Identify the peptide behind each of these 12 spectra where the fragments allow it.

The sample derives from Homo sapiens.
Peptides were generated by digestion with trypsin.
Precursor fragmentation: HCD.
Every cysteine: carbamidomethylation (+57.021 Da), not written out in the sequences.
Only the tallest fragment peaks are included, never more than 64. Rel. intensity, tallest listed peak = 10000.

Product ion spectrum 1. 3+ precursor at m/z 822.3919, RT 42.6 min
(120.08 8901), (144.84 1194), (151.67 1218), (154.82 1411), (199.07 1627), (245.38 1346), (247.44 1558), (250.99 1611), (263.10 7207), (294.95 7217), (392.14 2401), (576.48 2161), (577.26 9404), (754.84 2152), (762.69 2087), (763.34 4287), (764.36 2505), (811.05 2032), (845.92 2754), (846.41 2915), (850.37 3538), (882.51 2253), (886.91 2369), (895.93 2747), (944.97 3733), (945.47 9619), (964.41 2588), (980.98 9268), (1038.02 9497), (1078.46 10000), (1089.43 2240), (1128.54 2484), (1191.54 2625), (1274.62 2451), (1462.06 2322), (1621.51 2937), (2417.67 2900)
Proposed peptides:
- FDENAVVRNTQINNSWGSEER - fairly confident, 90%
Elemental formula: C103H157N33O38 | Calculated mass: 2464.1367 Da | Residues whose order the peaks leave open: F1-D2, N4-A5, V6-Q11, G17-R21
Annotated peaks:
- y9, 1078.46
- y5, 577.26
- immonium F, 120.08
- b2, 263.10
- y6, 763.34
- y16^2, 944.97
- y7, 850.37
- y10, 1191.54
- y8, 964.41
- b10-18, 1128.54
- b11, 1274.62
- b3, 392.14

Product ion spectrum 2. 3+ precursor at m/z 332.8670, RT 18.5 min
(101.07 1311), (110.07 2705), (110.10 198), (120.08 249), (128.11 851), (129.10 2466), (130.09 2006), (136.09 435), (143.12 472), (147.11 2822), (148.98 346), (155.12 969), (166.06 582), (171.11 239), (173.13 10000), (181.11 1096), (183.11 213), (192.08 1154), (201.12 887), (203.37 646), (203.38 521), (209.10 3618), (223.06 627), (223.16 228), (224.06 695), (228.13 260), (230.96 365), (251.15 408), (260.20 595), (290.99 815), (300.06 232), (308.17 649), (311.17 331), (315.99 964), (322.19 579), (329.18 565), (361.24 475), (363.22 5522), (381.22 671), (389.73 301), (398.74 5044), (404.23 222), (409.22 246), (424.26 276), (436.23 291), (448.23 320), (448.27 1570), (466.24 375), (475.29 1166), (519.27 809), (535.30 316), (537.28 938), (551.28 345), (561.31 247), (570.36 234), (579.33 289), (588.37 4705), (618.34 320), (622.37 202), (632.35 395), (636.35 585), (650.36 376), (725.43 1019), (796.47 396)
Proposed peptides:
- TVAHLNTLK - confident, 99%
Elemental formula: C44H77N13O13 | Calculated mass: 995.5764 Da | Protein match: PiggyBac transposable element-derived protein 1 (PGBD1, Q96JS3) | Residues whose order the peaks leave open: none
Annotated peaks:
- a2, 173.13
- y6^2, 363.22
- y7^2, 398.74
- y5, 588.37
- int(AH), 209.10
- y1, 147.11
- immonium H, 110.07
- y1-18, 129.10
- y1-17, 130.09
- y8^2, 448.27
- y4, 475.29
- int(AH-28), 181.11
- y6, 725.43
- b2, 201.12
- int(VAH), 308.17
- y2, 260.20
- b6, 636.35
- int(AHL), 322.19
- int(LNT), 329.18
- y3, 361.24
- int(VA-28), 143.12
- int(HL), 251.15
- y7, 796.47
- int(HLNT), 466.24
- int(LNT-18), 311.17
- b6-18, 618.34
- y7-18^2, 389.73
- int(AHLN), 436.23
- int(LN), 228.13
- b4, 409.22
- int(VA), 171.11
- y5-18, 570.36
- int(HL-28), 223.16
- b2-18, 183.11

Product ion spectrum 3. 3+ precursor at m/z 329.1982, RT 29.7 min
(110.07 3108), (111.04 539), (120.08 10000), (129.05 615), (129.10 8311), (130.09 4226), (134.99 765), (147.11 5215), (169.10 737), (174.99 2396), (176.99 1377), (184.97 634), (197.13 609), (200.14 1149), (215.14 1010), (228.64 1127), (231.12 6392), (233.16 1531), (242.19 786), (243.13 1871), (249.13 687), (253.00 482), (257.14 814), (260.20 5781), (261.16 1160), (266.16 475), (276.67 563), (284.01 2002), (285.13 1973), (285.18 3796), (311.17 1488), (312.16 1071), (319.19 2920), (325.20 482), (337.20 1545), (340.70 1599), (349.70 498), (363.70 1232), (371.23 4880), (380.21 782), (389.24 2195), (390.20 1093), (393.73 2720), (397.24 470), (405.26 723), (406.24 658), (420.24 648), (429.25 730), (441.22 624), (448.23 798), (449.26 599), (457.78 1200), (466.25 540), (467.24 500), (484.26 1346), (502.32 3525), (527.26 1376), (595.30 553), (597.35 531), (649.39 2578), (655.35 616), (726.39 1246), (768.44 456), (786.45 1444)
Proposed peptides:
- AKHFLELK - confident, 99%
Elemental formula: C47H76N12O11 | Calculated mass: 984.5757 Da | Protein match: Protein C1orf43 (C1orf43, Q9BWL3) | Residues whose order the peaks leave open: none
Annotated peaks:
- immonium F, 120.08
- y1-18, 129.10
- y2, 260.20
- y1, 147.11
- y3-18, 371.23
- y1-17, 130.09
- y4, 502.32
- immonium H, 110.07
- b3-18, 319.19
- y6^2, 393.73
- y5, 649.39
- y3, 389.24
- int(HF), 285.13
- int(LE), 243.13
- b3, 337.20
- int(FL-28), 233.16
- y6, 786.45
- int(HFLE), 527.26
- b4, 484.26
- b6, 726.39
- b6^2, 363.70
- y7^2, 457.78
- int(FL), 261.16
- b2, 200.14
- int(FLE), 390.20
- int(LE-28), 215.14
- int(HF-28), 257.14
- y2-18, 242.19
- b3^2, 169.10
- b7^2, 420.24
- y7-17^2, 449.26
- b5, 597.35
- b4-17, 467.24
- y5^2, 325.20
- int(KH), 266.16
- y6-18, 768.44

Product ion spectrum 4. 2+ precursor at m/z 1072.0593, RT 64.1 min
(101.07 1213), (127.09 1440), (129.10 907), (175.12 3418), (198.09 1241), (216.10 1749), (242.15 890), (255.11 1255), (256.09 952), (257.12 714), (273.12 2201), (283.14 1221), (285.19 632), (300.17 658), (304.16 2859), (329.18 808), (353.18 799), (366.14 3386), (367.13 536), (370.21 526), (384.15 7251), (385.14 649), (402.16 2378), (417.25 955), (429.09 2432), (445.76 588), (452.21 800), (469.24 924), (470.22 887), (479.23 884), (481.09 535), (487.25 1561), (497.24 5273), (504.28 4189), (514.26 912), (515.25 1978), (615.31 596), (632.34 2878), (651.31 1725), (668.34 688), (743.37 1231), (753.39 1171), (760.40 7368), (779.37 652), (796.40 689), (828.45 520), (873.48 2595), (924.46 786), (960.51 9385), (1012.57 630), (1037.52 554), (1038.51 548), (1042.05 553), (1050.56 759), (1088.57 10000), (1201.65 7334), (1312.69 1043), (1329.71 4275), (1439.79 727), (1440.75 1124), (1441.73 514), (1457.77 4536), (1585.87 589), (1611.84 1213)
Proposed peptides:
- EGSQLK[Carbamyl]QQIQSIQQSIER - confident, 99%
Elemental formula: C88H151N29O33 | Calculated mass: 2142.1029 Da | Protein match: NHP2-like protein 1 (SNU13, P55769) | Residues whose order the peaks leave open: E1-Q4
Annotated peaks:
- y9, 1088.57
- y8, 960.51
- y6, 760.40
- y10, 1201.65
- b4-18, 384.15
- b5-18, 497.24
- y12, 1457.77
- y11, 1329.71
- y4, 504.28
- y1, 175.12
- y5, 632.34
- y2, 304.16
- y7, 873.48
- b4, 402.16
- int(GSQ), 273.12
- b5, 515.25
- int(SQ), 216.10
- y4-17, 487.25
- int(GSQ-18), 255.11
- int(SQ-18), 198.09
- y6-17, 743.37
- y13-17, 1611.84
- immonium Q, 101.07
- y12-17, 1440.75
- y11-17, 1312.69
- y3, 417.25
- b3-18, 256.09
- int(QL), 242.15
- int(SQL), 329.18
- b8-18, 924.46
- int(QQ), 257.12
- b7-18, 796.40
- b6-18, 668.34
- int(K[Carbamyl]Q), 300.17
- b4-17, 385.14
- int(LK[Carbamyl]), 285.19
- y5-17, 615.31
- b9-17, 1038.51
- int(QQI), 370.21

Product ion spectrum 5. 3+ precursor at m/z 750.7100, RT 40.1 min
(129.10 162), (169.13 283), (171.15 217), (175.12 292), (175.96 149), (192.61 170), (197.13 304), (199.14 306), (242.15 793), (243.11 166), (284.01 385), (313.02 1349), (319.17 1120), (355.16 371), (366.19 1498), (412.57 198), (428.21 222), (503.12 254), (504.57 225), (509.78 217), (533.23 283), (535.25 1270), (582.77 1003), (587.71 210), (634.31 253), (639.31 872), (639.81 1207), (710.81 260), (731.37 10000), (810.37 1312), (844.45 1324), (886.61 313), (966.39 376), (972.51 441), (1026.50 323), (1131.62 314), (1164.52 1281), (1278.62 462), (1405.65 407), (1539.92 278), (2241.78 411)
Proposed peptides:
- VVNTDHGSPEQLQIPVTDSGR at M+1 - fairly confident, 90%
Elemental formula: C94H153N29O35 | Calculated mass: 2248.1084 Da | Protein match: Splicing regulator SDE2 (SDE2, Q6IQ49) | Residues whose order the peaks leave open: N3-S8, P9-Q11, T17-D18, S19-G20
Annotated peaks:
- y7, 731.37
- y7^2, 366.19
- y8, 844.45
- b8, 810.37
- b11, 1164.52
- y5, 535.25
- b12^2 13C, 639.81
- y3, 319.17
- b11^2, 582.77
- b12^2, 639.31
- int(QL), 242.15
- y9, 972.51
- b13, 1405.65
- int(PEQ), 355.16
- b2, 199.14
- int(PV), 197.13
- y1, 175.12
- int(PV-28), 169.13
- y6, 634.31
- a2, 171.15

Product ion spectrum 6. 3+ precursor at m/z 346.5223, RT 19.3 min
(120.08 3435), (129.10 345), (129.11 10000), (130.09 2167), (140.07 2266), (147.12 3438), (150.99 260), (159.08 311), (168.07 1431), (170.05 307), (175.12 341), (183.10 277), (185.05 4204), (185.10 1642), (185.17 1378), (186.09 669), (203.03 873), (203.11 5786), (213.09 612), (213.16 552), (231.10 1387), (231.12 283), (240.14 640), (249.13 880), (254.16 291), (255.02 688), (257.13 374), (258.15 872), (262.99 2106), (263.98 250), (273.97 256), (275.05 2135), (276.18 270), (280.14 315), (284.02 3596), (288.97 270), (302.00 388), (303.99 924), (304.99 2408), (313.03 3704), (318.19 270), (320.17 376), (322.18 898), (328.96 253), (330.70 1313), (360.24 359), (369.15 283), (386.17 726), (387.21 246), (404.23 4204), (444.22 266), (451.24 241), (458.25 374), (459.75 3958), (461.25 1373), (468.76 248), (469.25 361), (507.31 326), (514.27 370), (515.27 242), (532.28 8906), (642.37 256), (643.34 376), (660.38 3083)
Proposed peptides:
- TEFKAN[Deamidated]AKK - leaning, 75%
Annotated peaks:
- y8-18^2, 459.75
- immonium F, 120.08
- b2, 231.10
- y5-17^2, 258.15
- b2-18, 213.09
- y8^2, 468.76

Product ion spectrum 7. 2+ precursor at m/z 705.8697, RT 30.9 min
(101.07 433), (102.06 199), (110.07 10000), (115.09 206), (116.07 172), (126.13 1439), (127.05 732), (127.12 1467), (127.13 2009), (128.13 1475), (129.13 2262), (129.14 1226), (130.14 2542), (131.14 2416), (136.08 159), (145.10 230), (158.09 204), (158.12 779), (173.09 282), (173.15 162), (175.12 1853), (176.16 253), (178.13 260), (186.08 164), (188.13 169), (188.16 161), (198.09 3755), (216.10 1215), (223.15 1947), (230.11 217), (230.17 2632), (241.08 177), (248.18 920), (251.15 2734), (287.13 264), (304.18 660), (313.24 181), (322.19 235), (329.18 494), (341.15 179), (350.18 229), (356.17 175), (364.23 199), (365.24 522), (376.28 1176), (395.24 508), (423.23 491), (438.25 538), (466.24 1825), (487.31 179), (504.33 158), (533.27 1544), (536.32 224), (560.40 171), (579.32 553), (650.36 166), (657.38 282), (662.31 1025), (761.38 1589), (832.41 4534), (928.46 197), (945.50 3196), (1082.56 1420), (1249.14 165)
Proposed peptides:
- [Carbamyl]-TALHLAVETQER - confident, 99%
Elemental formula: C59H99N19O21 | Calculated mass: 1409.7263 Da | Protein match: NF-kappa-B inhibitor epsilon (NFKBIE, O00221) | Residues whose order the peaks leave open: T1-A2, T9-E11
Annotated peaks:
- immonium H, 110.07
- y7, 832.41
- b2-18, 198.09
- y8, 945.50
- int(LH), 251.15
- int(LH-28), 223.15
- y1, 175.12
- b4, 466.24
- y6, 761.38
- y4, 533.27
- y9, 1082.56
- b2, 216.10
- y5, 662.31
- b5, 579.32
- a4, 438.25
- b3, 329.18
- immonium Q, 101.07
- y2-17, 287.13
- int(ALH), 322.19
- int(TQ), 230.11
- y1-17, 158.09
- immonium E, 102.06
- int(LHL), 364.23
- b6, 650.36

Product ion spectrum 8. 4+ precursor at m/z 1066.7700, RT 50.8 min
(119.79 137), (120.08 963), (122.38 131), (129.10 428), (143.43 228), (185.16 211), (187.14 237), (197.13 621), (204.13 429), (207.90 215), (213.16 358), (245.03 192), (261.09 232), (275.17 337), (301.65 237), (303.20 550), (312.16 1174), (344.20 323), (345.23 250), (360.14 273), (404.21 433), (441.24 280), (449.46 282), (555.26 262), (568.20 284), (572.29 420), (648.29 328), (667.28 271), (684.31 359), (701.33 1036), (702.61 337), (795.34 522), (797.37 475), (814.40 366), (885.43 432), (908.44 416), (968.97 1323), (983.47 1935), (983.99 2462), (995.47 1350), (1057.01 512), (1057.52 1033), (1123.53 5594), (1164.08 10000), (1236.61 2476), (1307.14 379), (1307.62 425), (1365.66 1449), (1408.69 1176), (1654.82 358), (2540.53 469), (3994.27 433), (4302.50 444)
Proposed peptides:
- NMLDKVN[Deamidated]EMIIGGGMAYTFLKVLNNMEIGASLFDEEGAK - doubtful, 30%
- NMLDKVNEMIIGGGMAYTFLKVLN[Deamidated]NMEIGASLFDEEGAK - doubtful, 20%
- N[Deamidated]MLDKVNEMIIGGGMAYTFLKVLNNMEIGASLFDEEGAK - doubtful, 15%
- NMLDKVNEMIIGGGMAYTFLKVLNN[Deamidated]MEIGASLFDEEGAK - doubtful, 15%
Protein match: Phosphoglycerate kinase 2 (PGK2, P07205)
Annotated peaks, taking the likeliest candidate:
- y11, 1123.53
- y12, 1236.61
- y13, 1365.66
- y9, 995.47
- y18^2, 968.97
- immonium F, 120.08
- y7, 795.34
- y15-17^2, 797.37
- y4, 404.21
- y1-18, 129.10
- y8, 908.44
- y3, 275.17
- y6, 648.29
- int(NNM), 360.14
- b5^2, 301.65

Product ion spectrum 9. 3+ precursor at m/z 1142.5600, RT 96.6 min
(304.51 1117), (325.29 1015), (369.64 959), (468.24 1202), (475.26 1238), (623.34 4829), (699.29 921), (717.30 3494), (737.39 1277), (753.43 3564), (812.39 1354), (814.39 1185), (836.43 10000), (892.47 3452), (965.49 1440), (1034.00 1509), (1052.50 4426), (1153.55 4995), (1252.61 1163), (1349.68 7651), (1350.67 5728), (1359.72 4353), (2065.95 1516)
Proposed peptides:
- TPEPVVPTAPELQPSTSTDQ[Deamidated]PVTSEPTYQATR - tentative, 55%
- TPEPVVPTAPELQPSTSTDQPVTSEPTYQATR at M+1 - doubtful, 35%
Protein match: Mediator of DNA damage checkpoint protein 1 (MDC1, Q14676)
Annotated peaks, taking the likeliest candidate:
- y7, 836.43
- y12, 1349.68
- y10, 1153.55
- b6, 623.34
- y9, 1052.50
- b13, 1359.72
- b9, 892.47
- y19^2, 1034.00
- y4, 475.26
- int(PELQ), 468.24
- y11, 1252.61

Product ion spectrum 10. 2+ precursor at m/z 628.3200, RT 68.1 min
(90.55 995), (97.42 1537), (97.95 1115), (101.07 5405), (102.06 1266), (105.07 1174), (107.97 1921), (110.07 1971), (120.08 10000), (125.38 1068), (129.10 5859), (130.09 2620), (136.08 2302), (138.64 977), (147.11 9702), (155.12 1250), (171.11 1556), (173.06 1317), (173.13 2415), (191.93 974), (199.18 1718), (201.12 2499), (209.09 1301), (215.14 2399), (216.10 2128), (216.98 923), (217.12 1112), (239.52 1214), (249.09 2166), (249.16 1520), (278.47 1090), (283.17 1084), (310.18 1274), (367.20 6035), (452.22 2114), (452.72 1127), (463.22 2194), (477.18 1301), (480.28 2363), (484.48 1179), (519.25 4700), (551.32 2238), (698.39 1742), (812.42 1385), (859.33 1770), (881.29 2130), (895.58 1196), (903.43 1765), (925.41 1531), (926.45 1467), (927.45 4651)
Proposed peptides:
- LSQN[Deamidated]NFALGYK - fairly confident, 85%
- LSQNN[Deamidated]FALGYK - doubtful, 10%
Elemental formula: C57H86N14O18 | Calculated mass: 1254.6245 Da | Protein match: Non-selective voltage-gated ion channel VDAC3 (VDAC3, Q9Y277) | Residues whose order the peaks leave open: L1-S2, N4-N5
Annotated peaks, taking the likeliest candidate:
- immonium F, 120.08
- y1, 147.11
- y3, 367.20
- y1-18, 129.10
- immonium Q, 101.07
- y8, 927.45
- y1-17, 130.09
- b2, 201.12
- a2, 173.13
- y4, 480.28
- immonium Y, 136.08
- y5, 551.32
- int(SQ), 216.10
- y6, 698.39
- int(LG), 171.11
- y2, 310.18

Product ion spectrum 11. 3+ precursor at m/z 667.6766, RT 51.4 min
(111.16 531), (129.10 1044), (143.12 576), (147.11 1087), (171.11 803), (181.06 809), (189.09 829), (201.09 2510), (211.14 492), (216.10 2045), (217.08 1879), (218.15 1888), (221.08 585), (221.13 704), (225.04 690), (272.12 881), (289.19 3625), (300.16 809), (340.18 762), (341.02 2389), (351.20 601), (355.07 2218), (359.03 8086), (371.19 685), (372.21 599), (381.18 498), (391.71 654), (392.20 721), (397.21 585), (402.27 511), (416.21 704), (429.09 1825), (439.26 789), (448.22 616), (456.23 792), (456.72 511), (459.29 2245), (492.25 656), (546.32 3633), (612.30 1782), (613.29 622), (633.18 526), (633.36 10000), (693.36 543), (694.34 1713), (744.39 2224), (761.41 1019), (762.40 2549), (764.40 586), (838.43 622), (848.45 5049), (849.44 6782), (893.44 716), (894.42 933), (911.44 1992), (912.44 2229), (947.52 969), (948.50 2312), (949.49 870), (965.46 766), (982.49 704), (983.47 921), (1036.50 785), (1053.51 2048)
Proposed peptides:
- SQGPLEVAEAAVSQ[Deamidated]SSGLAAK - confident, 98%
Elemental formula: C84H141N23O33 | Calculated mass: 2000.0062 Da | Protein match: Core histone macro-H2A.2 (MACROH2A2, Q9P0M6) | Residues whose order the peaks leave open: S1-Q2, G3-E6, V7-E9
Annotated peaks:
- y7, 633.36
- y9, 849.44
- y6, 546.32
- y3, 289.19
- y8, 762.40
- int(AE), 201.09
- y10, 948.50
- y5, 459.29
- b9 13C, 912.44
- y8-18, 744.39
- b11, 1053.51
- b2, 216.10
- b9, 911.44
- y2, 218.15
- int(SQ[Deamidated]), 217.08
- b6, 612.30
- b7-17, 694.34
- y1, 147.11
- y1-18, 129.10
- b9-17, 894.42
- int(AEA), 272.12
- int(SQ[Deamidated]-28), 189.09
- int(EVA), 300.16
- int(VA), 171.11
- int(PLEV), 439.26
- b11-17, 1036.50
- b10-17, 965.46
- int(PLE), 340.18
- b9-18, 893.44
- y9-18^2, 416.21
- b10, 982.49
- int(VAEA), 371.19
- int(GPLE), 397.21
- int(VA-28), 143.12
- b7-18, 693.36
- y4, 402.27
- int(PL), 211.14

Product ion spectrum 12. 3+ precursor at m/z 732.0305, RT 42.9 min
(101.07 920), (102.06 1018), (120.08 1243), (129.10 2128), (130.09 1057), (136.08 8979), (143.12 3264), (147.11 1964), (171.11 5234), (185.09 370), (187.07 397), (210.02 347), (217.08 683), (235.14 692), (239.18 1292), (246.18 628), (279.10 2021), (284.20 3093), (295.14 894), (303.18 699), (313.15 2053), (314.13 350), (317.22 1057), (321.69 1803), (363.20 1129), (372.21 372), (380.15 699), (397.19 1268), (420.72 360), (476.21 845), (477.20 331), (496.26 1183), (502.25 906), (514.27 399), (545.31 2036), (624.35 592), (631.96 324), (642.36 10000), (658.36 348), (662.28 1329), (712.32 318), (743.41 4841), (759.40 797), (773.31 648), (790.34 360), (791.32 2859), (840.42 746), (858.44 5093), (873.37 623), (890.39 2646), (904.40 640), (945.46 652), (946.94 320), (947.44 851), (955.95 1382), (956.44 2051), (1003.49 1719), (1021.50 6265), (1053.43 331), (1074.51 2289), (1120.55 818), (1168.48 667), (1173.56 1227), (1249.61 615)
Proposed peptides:
- GLLPSQYGQ[Deamidated]EVYDTPPMAVK - fairly confident, 90%
- GLLPSQ[Deamidated]YGQEVYDTPPMAVK - doubtful, 5%
Elemental formula: C99H152N22O32S | Calculated mass: 2193.0664 Da | Protein match: Breast cancer anti-estrogen resistance protein 1 (BCAR1, P56945) | Residues whose order the peaks leave open: G1-L2, P4-Y7, G8-Q9, P16-M17
Annotated peaks, taking the likeliest candidate:
- y6, 642.36
- immonium Y, 136.08
- y9, 1021.50
- b2, 171.11
- y8, 858.44
- y7, 743.41
- a2, 143.12
- b3, 284.20
- b10, 1074.51
- y1-18, 129.10
- int(PSQ), 313.15
- y5, 545.31
- int(YD), 279.10
- y1, 147.11
- y6^2, 321.69
- y9-18, 1003.49
- y17^2, 955.95
- int(PSQYGQ[Deamidated]), 662.28
- int(PPMA), 397.19
- b11, 1173.56
- int(PPMAV), 496.26
- y7-18^2, 363.20
- y3, 317.22
- y1-17, 130.09
- immonium E, 102.06
- immonium Q, 101.07
- y9-18^2, 502.25
- int(PSQ-18), 295.14
- y17-17^2, 947.44
- int(PSQY), 476.21
- b7, 759.40
- y8-18, 840.42
- int(YDT), 380.15
- int(DT), 217.08
- b9, 945.46
- y2, 246.18
- y11, 1249.61
- int(GQ[Deamidated]), 187.07
- y7^2, 372.21
- int(PS), 185.09
- y8-18^2, 420.72
- int(DTP), 314.13
- int(YDTP), 477.20
- y17-18^2, 946.94